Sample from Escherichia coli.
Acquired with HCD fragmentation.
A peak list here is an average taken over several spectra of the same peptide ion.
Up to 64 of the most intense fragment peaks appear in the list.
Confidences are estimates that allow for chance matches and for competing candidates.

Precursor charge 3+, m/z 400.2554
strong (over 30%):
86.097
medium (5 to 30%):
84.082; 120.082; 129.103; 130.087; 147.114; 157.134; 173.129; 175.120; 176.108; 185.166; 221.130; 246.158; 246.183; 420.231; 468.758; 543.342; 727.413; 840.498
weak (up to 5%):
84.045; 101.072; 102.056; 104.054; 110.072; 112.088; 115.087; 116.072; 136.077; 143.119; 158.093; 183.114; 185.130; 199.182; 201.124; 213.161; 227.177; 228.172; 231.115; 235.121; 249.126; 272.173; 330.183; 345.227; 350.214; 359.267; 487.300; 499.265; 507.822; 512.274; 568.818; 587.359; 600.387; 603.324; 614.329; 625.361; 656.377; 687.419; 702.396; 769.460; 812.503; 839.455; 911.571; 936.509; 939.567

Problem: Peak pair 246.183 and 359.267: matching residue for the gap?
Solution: The match is leucine or isoleucine (L/I): gap 113.084, residue mass 113.084.

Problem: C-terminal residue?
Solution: Lysine, i.e. K.

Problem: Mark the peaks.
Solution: 147.11 [y1 +K], 246.18 [y2 +V], 359.27 [y3 +L], 507.82 [y9 2+], 543.34 [y10 2+ +A], 185.13 [b2 +IA], 727.41 [b7], 840.50 [b8 +I], 129.10 [y1-H2O], 130.09 [y1-NH3], 228.17 [y2-H2O], 157.13 [a2], 812.50 [a8], 185.17 [int(LV-CO)], 199.18 [int(IL-CO)], 213.16 [int(LV)], 227.18 [int(IL)], 84.08 [immonium K-NH3], 86.10 [immonium L/I], 112.09 [immonium R-NH3]

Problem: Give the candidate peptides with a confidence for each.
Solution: IAGRIDTILVK
Confidence: almost certain
Next best: none

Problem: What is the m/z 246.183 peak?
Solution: The peak at m/z 246.183 is assigned to y2, which represents the last 2 residues (VK), charge 1+.

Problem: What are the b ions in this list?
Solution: b2, b7 and b8.

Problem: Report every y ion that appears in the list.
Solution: y1, y2, y3, y9 and y10.